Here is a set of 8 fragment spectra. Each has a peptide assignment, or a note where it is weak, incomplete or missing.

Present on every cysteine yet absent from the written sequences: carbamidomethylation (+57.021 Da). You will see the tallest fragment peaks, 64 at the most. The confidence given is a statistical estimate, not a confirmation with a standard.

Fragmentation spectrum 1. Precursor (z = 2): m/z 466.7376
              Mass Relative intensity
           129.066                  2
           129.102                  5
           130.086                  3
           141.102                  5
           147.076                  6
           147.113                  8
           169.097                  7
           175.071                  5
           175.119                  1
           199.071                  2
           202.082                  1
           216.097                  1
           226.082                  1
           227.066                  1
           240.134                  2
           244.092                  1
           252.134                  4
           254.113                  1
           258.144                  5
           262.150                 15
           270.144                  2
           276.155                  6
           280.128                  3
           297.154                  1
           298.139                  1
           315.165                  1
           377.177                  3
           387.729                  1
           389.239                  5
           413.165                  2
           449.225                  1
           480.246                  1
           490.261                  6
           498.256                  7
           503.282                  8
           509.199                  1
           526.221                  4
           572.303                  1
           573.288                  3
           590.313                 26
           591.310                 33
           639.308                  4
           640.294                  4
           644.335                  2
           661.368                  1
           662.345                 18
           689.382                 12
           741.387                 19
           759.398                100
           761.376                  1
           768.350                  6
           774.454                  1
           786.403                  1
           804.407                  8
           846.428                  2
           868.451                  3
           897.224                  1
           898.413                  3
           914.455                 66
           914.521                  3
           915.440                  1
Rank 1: QS[Formyl]VSNLEK [0.90]
Chemical formula: C38H65N11O16
From protein: Myosin-9 (Myh9, Q8VDD5)
Location: 1434-1441
Residues the ladder does not order: none
Explained peaks:
y1	147.113
y2	276.155
y3	389.239
y4	503.282
y5	590.313
y6	689.382
y7	804.407
b2	244.092
y1-H2O	129.102
y1-NH3	130.086
y2-H2O	258.144
y5-H2O	572.303
y5-NH3	573.288
y7-H2O	786.403
b2-H2O	226.082
b2-NH3	227.066
b4-NH3	413.165
b5-H2O	526.221
b6-H2O	639.308
b6-NH3	640.294
b7-H2O	768.350
a2	216.097
a3	315.165

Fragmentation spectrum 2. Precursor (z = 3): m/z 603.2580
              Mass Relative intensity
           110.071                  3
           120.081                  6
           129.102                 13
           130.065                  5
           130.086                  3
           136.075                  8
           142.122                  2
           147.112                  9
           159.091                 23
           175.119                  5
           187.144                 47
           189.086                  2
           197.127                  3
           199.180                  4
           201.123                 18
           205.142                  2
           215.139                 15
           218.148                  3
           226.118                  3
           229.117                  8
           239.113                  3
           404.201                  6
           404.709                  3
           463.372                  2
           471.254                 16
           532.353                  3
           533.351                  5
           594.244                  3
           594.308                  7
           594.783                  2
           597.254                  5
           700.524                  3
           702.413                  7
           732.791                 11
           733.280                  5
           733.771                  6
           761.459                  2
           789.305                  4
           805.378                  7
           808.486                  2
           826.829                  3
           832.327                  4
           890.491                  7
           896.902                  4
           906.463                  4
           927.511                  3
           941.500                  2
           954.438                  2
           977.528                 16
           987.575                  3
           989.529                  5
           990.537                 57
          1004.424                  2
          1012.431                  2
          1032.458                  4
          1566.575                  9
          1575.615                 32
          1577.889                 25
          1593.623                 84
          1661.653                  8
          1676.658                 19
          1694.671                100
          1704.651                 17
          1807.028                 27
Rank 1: unassigned

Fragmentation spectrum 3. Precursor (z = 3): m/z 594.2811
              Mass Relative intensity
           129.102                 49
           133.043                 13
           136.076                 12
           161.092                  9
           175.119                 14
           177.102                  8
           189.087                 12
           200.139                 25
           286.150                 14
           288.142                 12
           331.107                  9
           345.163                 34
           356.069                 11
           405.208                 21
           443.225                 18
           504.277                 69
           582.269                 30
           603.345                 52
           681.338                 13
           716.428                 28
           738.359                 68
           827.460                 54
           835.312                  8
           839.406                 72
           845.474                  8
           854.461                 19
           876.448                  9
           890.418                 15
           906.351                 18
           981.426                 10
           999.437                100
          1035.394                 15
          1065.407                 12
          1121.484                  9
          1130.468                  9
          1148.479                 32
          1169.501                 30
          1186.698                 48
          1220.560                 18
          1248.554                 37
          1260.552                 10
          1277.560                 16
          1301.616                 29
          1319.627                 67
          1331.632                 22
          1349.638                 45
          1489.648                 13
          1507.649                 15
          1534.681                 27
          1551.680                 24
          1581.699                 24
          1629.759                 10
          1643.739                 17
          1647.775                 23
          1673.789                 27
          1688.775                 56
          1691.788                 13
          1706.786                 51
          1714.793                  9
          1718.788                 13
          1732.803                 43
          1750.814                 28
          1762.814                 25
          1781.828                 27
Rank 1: AKIEESPGAELVVTER and an iron(III) ion in place of three protons (+52.911 Da), position not fixed by the fragments [0.40]
Explained peaks:
y1	175.119
y3	405.208
y4	504.277
y5	603.345
y6	716.428
y7	845.474
y14	1581.699
b2	200.139
b10	1065.407
b12	1277.560
y2-H2O	286.150
y7-H2O	827.460
y15-H2O	1691.788

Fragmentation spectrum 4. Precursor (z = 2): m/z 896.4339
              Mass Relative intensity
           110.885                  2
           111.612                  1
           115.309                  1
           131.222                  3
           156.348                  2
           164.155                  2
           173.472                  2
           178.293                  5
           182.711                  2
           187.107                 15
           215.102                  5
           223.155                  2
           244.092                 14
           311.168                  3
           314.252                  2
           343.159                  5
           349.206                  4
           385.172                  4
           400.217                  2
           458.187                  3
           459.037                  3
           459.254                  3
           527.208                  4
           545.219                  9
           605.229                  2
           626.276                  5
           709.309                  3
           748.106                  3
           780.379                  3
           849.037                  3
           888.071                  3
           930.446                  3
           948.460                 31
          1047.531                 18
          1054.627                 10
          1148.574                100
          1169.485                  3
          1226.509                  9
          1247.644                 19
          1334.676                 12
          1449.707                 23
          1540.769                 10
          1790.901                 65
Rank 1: DVQDSVTVS[Formyl]NEIQTTK [0.85]
Chemical formula: C73H122N20O32
From protein: F-actin-capping protein subunit alpha (Capza1, Q3UJV2)
Location: 211-226
Residues the ladder does not order: D1-V2, S9-Q13, T14-K16
Explained peaks:
y3	349.206
y8	948.460
y9	1047.531
y10	1148.574
y11	1247.644
y12	1334.676
y13	1449.707
b2	215.102
b3	343.159
b4	458.187
b5	545.219
y4-H2O	459.254
y8-H2O	930.446
y14-H2O^2	780.379
b5-H2O	527.208
b6-H2O	626.276
a2	187.107
int(QD)	244.092

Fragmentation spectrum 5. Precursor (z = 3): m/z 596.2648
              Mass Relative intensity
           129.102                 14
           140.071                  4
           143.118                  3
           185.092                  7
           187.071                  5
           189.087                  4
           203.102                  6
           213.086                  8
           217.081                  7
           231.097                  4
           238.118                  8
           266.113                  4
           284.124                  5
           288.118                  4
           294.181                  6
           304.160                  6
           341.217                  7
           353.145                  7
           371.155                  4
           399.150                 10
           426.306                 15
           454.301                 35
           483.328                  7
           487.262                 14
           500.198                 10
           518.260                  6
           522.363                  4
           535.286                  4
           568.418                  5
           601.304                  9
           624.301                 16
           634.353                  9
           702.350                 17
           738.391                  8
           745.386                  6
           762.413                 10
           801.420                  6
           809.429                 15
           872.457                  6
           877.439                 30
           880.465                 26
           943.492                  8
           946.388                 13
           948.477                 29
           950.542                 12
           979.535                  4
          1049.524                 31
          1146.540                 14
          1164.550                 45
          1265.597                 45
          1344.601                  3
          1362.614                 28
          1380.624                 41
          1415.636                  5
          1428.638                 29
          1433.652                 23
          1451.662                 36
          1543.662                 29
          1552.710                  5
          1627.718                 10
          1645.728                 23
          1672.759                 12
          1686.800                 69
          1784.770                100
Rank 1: not identified

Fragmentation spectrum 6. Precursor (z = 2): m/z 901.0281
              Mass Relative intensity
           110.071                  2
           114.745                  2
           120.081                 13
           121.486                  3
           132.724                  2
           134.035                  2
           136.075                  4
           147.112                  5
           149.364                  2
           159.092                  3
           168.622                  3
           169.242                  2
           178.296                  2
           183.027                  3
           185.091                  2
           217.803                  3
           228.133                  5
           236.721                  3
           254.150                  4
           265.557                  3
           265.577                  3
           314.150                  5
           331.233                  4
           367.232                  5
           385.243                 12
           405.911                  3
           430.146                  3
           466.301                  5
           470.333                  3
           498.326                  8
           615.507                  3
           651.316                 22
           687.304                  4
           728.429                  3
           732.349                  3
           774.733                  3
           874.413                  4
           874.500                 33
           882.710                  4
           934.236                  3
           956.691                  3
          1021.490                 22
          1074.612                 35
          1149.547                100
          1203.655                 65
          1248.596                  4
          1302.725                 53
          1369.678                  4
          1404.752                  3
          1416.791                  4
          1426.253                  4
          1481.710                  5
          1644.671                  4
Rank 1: ALSLLVESLSTQVQALK at M+1 [0.90]
Chemical formula: C80H142N20O26
From protein: RAS protein activator like-3 (Rasal3, Q8C2K5)
Location: 933-949
Residues the ladder does not order: A1-L4, S8-L9, S10-Q14, A15-L16
Explained peaks:
y1	147.112
y3	331.233
y8	874.500
y10	1074.612
y11	1203.655
y12	1302.725
b4	385.243
b5	498.326
b3-H2O	254.150
b4-H2O	367.232
a5	470.333
int(QV)	228.133

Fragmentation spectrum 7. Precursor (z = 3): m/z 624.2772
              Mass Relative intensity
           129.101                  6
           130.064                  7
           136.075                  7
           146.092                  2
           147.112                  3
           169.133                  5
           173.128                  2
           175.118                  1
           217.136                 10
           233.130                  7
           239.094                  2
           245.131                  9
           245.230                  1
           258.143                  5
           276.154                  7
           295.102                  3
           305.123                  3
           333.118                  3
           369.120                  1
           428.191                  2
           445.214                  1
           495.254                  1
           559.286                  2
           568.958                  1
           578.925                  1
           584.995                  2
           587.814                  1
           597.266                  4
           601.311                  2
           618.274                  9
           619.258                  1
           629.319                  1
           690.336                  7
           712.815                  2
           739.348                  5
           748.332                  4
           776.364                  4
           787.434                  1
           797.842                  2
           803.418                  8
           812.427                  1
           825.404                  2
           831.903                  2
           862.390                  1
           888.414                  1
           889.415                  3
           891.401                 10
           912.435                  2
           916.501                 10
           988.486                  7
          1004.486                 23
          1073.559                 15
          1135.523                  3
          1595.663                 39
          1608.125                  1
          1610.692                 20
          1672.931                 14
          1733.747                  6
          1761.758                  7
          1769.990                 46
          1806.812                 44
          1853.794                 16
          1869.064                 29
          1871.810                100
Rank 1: M[Oxidation]LDAEDIVNTARPDEK plus a calcium ion in place of two protons (+37.947 Da), site not determined [0.40]
Explained peaks:
y1	147.112
y2	276.154
y11^2	629.319
y12^2	712.815
y13^2	748.332
y14	1610.692
y15^2	862.390
b14	1595.663
y1-H2O	129.101
y2-H2O	258.143
a2	233.130
prec-H2O^3	618.274

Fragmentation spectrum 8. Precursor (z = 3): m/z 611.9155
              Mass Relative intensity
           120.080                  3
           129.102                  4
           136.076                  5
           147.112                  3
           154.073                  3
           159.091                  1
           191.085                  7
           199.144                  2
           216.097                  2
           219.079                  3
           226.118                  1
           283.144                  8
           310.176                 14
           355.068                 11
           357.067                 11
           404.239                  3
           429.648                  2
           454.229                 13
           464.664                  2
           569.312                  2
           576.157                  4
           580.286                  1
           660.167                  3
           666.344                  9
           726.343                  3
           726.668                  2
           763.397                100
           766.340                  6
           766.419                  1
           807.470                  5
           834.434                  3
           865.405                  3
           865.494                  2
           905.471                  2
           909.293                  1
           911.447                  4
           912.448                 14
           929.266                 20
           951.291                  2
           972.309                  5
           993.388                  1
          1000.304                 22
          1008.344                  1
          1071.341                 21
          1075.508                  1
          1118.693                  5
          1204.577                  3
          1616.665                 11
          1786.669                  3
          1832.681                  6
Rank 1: M[Oxidation]APYQGPDAAPGALDYK + an iron(III) ion in place of three protons (+52.911 Da) (site open) [0.40]
Explained peaks:
y1	147.112
y2	310.176
y6	666.344
y7	763.397
y8	834.434
y9	905.471
b2	219.079
b8	929.266
b9	1000.304
b10	1071.341
y1-H2O	129.102
a2	191.085
a9	972.309
int(APG)	226.118
int(PGALD)	454.229
imm. Y	136.076

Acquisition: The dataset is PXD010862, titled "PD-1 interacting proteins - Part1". Organism of origin: Mus musculus. Enzymatic digestion was performed using trypsin. What were the spectra measured on? Orbitrap Fusion Lumos. Charge deconvolution was applied to those fragments whose charge was readable.